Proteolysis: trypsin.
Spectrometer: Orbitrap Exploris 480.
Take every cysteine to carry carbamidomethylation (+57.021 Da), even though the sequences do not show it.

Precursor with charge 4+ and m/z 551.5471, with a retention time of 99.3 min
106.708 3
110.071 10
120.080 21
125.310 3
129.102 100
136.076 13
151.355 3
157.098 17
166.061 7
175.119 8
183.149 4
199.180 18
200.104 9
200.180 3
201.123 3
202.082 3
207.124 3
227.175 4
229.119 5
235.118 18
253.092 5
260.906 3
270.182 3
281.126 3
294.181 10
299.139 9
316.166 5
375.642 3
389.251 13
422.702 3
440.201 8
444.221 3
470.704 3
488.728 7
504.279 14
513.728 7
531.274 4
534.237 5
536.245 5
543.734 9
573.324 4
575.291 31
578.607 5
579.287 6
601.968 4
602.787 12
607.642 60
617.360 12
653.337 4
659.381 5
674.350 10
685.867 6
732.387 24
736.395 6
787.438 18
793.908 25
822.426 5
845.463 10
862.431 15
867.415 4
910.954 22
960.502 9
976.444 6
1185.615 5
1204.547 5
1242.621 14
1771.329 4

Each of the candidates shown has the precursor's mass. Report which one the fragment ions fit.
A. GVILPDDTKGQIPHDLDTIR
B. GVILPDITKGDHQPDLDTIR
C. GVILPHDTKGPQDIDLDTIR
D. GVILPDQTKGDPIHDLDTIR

Which one? C, GVILPHDTKGPQDIDLDTIR. b and y ions matched: 13 for A, 13 for B, 18 for C and 13 for D.

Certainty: 99%
Peak annotations: y1 at 175.119, y3 at 389.251, y4 at 504.279, y5 at 617.360, y6 at 732.387, y7 at 845.463, y8 at 960.502, y10 at 1185.615, y11 at 1242.621, y12 2+ at 685.867, y15 2+ at 862.431, y15 3+ at 575.291, y16 2+ at 910.954, y16 3+ at 607.642, b2 at 157.098, b3 at 270.182, b14 2+ at 736.395, b15 2+ at 793.908, a2 at 129.102, int IL-CO at 199.180, int DI-CO at 201.123, int PH-CO at 207.124, int IL at 227.175, int DI at 229.119, int PH at 235.118, int HD at 253.092, int PHDTK at 579.287, immonium H at 110.071